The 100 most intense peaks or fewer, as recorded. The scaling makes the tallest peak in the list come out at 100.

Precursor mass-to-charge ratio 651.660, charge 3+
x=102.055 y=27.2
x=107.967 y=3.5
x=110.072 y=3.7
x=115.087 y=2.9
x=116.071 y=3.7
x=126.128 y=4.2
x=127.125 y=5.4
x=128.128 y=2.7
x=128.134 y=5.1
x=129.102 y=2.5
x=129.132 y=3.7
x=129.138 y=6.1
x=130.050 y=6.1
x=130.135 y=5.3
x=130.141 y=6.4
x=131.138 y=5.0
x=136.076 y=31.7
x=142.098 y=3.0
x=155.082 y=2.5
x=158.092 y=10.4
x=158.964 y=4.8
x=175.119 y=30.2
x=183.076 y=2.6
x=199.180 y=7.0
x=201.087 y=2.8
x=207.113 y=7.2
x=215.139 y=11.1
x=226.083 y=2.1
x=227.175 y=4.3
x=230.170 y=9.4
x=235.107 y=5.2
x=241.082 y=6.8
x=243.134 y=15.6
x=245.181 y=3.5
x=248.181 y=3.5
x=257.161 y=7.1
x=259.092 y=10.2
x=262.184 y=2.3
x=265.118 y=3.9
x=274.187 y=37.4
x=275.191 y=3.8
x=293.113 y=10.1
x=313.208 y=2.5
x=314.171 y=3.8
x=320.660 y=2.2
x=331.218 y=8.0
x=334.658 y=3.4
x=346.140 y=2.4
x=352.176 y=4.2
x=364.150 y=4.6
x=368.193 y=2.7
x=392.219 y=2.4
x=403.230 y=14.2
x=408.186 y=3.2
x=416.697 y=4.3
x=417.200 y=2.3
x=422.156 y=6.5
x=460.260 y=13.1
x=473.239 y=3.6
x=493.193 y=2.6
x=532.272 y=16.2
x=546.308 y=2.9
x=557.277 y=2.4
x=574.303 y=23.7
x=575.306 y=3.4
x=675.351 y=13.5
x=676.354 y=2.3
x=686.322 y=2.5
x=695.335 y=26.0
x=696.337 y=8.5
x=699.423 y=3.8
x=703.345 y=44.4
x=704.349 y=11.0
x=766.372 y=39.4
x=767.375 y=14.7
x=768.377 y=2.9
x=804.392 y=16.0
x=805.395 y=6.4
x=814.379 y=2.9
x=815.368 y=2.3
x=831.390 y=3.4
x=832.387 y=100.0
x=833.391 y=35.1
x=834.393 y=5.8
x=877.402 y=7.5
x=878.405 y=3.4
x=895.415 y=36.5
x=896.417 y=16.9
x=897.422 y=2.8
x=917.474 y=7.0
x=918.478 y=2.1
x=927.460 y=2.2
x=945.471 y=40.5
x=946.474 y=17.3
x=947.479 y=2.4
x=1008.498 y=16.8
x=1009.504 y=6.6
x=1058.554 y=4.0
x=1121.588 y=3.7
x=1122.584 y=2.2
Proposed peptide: [TMT6plex]-TENEELLEAYEEVR, 0.99
PTMs: a TMT 6/10/11-plex tag on the N-terminus | Calculated mass: 1951.9578 Da | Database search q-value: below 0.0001 | Order taken from the database: none
Assignments: b5 = 832.387, b4 = 703.345, b6 = 945.471, y6 = 766.372, y2 = 274.187, y7 = 895.415, b5 iso1 = 833.391, imm(Y) = 136.076, y1 = 175.119, imm(E) = 102.055, y5 = 695.335, b3 = 574.303, b6 iso1 = 946.474, y7 iso1 = 896.417, y8 = 1008.498, y4 = 532.272, a5 = 804.392, internal EL = 243.134, y6 iso1 = 767.375, y3 = 403.230, a4 = 675.351, b2 = 460.260, internal EL-CO = 215.139, b4 iso1 = 704.349, y1-NH3 = 158.092, internal EE = 259.092, internal YE = 293.113, tag ion = 230.170, y5 iso1 = 696.337, b1 = 331.218, y7-H2O = 877.402, internal AY-CO = 207.113, y2-NH3 = 257.161, internal LL-CO = 199.180, a6 = 917.474, internal EE-H2O = 241.082, y8 iso1 = 1009.504, internal YEE = 422.156, a5 iso1 = 805.395, reporter ion = 130.141, reporter ion = 129.138, b5 iso2 = 834.393, reporter ion = 127.125, reporter ion = 130.135, internal AY = 235.107, reporter ion = 128.134, reporter ion = 131.138, internal EAY = 364.150, internal LL = 227.175, reporter ion = 126.128, b7 = 1058.554, internal YE-CO = 265.118, internal LEA = 314.171, y2 iso1 = 275.191, reporter ion = 129.132, y9 = 1121.588, b3 iso1 = 575.306, y7-H2O iso1 = 878.405, y6 iso2 = 768.377, a3 = 546.308, b5-H2O = 814.379, y7 iso2 = 897.422, internal EA = 201.087, reporter ion = 128.128, internal EAYE = 493.193, internal EA-H2O = 183.076, b4-NH3 = 686.322, internal EAY-H2O = 346.140, b6 iso2 = 947.479, b3-NH3 = 557.277, a4 iso1 = 676.354, b5-NH3 = 815.368, b6-H2O = 927.460, y9 iso1 = 1122.584, a6 iso1 = 918.478

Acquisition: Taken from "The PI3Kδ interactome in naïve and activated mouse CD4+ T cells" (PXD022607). organism=Mus musculus. Experimental condition: material: CD4+ T cell blasts; extract: streptavidin affinity purification; mixed: p110δ-AviTag vs control pull-down, unstimulated vs TCR-stimulated. Digested with trypsin. Fragmentation: HCD; instrument: Q Exactive Plus.